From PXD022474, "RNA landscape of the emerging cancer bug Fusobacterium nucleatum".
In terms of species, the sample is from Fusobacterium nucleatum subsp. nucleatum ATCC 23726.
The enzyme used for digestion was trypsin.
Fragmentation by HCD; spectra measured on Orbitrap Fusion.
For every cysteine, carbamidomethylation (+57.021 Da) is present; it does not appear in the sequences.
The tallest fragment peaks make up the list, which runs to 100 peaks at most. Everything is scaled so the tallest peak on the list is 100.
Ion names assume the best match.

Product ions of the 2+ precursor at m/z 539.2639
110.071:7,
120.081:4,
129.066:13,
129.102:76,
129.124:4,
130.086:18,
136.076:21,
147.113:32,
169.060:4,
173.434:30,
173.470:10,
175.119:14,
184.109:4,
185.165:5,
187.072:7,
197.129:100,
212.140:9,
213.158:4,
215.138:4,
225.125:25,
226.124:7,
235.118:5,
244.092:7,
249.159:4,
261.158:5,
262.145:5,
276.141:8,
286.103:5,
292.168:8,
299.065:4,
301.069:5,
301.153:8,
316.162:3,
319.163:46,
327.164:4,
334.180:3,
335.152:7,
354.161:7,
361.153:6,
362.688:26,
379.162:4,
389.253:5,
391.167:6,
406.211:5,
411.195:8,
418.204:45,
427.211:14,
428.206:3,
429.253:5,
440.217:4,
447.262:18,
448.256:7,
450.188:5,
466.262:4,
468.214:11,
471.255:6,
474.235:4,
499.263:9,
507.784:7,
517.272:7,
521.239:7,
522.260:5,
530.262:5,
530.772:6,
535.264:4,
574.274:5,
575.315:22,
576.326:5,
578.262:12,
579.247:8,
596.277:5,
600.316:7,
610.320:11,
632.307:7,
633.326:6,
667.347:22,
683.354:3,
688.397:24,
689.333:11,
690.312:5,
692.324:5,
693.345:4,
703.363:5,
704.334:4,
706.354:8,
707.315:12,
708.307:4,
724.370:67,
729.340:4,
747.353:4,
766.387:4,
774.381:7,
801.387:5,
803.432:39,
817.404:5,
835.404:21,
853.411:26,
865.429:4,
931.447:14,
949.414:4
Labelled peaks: 147.113 y1 +K, 262.145 y2 +D, 319.163 y3 +G, 447.262 y4 +K, 610.320 y5 +Y, 667.347 y6 +G, 334.180 y6^2+, 724.370 y7 +G, 362.688 y7^2+, 853.411 y8 +E, 427.211 y8^2+, 225.125 b2 +[Gln->pyro-Glu]-QI, 354.161 b3 +E, 411.195 b4 +G, 468.214 b5 +G, 129.102 y1-H2O, 130.086 y1-NH3, 301.153 y3-H2O, 429.253 y4-H2O, 706.354 y7-H2O, 835.404 y8-H2O, 418.204 y8-H2O^2+, 197.129 a2, 440.217 a5, 530.262 prec-H2O^2+, 187.072 int EG, 292.168 int YK, 406.211 int GGYK, 136.076 Y immonium
Rank 1: [Gln->pyro-Glu]-QIEGGYKGDK - 0.99
Intensity explained: 56%
Bond coverage: 8 of 9
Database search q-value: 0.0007
Order not fixed by the main ion series: Q1-I2